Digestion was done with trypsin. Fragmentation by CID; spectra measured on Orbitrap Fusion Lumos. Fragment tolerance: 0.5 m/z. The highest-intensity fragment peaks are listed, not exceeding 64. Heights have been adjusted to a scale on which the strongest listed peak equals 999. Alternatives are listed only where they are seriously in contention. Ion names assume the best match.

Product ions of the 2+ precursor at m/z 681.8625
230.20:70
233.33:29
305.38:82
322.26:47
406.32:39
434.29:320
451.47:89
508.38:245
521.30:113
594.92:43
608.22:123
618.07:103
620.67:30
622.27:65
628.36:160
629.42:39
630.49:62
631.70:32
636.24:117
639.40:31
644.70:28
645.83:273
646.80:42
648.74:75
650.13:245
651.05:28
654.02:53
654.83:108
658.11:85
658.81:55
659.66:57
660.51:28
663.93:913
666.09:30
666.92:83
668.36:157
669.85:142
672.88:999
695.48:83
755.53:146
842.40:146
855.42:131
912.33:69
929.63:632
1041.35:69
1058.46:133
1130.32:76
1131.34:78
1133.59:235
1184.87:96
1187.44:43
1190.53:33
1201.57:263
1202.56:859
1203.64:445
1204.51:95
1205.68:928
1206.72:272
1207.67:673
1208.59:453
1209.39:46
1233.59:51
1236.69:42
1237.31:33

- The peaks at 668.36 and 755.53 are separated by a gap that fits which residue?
  A difference of 87.17 is observed; it matches serine (S), residue mass 87.03.

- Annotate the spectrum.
  672.88 (p-H2O++), 929.63 (y6+), 434.29 (b1+), 508.38 (y2+), 668.36 (y3+), 755.53 (y4+), 842.40 (y5+), 855.42 (b5+), 608.22 (b3+), 521.30 (b2+), 451.47 (y1+), 695.48 (b4+), 406.32 (a1+)

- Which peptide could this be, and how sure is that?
  [+304.2071]-ESSSC[+57.0215]GK[+304.2071]
Certainty: 99%

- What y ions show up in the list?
  y1, y2, y3, y4, y5 and y6.

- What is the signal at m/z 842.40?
  The ion y5+ accounts for m/z 842.40: the last 5 residues (SSCGK), charge 1+.

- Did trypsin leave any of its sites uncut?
  Missed cleavages: none.

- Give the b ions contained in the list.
  b1, b2, b3, b4 and b5.